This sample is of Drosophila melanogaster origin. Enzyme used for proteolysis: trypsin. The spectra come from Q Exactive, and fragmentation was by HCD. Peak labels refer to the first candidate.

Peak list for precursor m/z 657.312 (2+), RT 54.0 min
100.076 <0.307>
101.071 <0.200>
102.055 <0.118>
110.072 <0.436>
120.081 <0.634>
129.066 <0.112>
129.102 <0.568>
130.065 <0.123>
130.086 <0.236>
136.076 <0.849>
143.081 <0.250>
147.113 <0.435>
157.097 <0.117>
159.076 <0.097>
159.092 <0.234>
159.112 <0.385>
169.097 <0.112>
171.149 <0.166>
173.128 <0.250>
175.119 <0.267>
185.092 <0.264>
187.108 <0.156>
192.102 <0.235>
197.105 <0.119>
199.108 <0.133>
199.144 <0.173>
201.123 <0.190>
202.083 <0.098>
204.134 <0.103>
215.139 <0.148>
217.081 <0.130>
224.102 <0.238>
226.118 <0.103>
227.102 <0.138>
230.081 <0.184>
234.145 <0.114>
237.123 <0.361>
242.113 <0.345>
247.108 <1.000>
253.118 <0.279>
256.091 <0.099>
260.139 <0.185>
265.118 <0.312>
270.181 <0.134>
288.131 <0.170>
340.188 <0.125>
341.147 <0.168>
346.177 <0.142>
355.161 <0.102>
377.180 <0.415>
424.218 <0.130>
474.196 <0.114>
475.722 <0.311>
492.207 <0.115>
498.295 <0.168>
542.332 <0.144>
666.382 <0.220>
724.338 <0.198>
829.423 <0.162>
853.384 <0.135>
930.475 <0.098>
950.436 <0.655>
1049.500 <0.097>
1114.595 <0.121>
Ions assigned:
y1 147.113
y3 424.218
y5 724.338
y6 853.384
y7 950.436
y7++ 475.722
y8 1049.500
b2 265.118
y1-H2O 129.102
y1-NH3 130.086
b2-H2O 247.108
b3-H2O 346.177
a2 237.123
int(PEN) 341.147
E immonium 102.055
Y immonium 136.076
W immonium 159.092
Peptide: YTVPENWNYK
Chance of being right: 0.99
Could also be: none found
Elemental formula: C62H84N14O18
Bond coverage: 6 of 9
Source protein: Flap endonuclease 1 (Fen1, Q7K7A9)
Residues whose order the peaks leave open: Y1-T2, N6-W7, N8-Y9